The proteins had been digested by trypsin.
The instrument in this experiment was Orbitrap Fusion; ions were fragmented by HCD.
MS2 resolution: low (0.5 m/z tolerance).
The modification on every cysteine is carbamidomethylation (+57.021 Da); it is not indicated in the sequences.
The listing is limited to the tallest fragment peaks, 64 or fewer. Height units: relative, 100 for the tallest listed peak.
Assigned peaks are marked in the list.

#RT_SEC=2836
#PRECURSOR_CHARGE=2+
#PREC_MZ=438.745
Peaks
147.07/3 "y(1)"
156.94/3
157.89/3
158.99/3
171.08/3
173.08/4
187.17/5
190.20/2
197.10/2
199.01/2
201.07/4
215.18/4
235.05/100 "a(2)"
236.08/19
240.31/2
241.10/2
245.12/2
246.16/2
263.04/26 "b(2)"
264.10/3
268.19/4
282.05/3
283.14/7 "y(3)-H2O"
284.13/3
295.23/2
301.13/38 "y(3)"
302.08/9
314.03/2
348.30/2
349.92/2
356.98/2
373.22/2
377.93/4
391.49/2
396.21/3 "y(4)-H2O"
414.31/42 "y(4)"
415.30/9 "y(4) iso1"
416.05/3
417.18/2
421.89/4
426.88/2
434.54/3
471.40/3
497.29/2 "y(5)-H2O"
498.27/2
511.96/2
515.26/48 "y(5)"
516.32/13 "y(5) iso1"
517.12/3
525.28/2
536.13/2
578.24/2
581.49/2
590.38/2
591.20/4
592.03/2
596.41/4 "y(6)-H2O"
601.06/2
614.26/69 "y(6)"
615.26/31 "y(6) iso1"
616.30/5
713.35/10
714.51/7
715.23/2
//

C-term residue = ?
Lysine (K)

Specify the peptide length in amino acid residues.
Its length is 8 residues.

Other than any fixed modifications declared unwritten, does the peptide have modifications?
No reportable modification.

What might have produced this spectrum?
FDVTIGPK 99%

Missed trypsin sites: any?
No.